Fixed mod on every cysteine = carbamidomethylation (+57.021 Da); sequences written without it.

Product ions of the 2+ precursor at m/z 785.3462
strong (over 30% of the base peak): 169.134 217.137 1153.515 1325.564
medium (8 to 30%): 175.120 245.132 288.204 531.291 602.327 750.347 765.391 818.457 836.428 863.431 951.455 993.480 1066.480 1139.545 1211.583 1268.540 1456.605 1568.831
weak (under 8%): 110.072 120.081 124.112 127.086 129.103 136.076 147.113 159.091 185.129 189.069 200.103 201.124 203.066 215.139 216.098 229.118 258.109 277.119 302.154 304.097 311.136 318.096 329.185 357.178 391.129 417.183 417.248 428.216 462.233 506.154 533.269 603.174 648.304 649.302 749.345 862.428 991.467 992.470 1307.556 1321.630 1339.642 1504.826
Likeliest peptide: IMGDSDDAYANELR - 0.99
Mods: none; Formula: C64H100N18O26S; Mass error: +0.1 ppm; Intensity explained: 66%; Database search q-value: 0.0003; Stretches of unproven order: none
Peak annotations:
mz,ion
175.120,y1
288.204,y2
417.248,y3
531.291,y4
602.327,y5
765.391,y6
836.428,y7
951.455,y8
1066.480,y9
1153.515,y10
1268.540,y11
1325.564,y12
1456.605,y13
245.132,b2
302.154,b3
417.183,b4
1307.556,y12-H2O
217.137,a2
189.069,internal MG
203.066,internal DS
304.097,internal MGD
318.096,internal DSD
357.178,internal NEL
391.129,internal MGDS
428.216,internal ANEL
136.076,imm Y

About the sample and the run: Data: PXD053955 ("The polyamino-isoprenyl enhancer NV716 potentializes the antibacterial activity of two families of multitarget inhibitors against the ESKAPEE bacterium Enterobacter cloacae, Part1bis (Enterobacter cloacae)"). The analysed material came from Enterobacter cloacae. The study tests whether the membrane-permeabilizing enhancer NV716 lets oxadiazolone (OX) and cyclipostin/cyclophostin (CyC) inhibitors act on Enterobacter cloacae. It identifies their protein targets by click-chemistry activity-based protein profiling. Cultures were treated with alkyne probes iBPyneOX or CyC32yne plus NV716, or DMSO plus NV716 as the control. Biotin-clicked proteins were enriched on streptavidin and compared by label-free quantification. Conditions of this sample: strain: ATCC 23355; material: cell lysate; extract: streptavidin enrichment of click-labelled proteins. The digestion used trypsin. The measurements were made on Q Exactive Plus. Note that fragments of known charge are reported as if singly charged.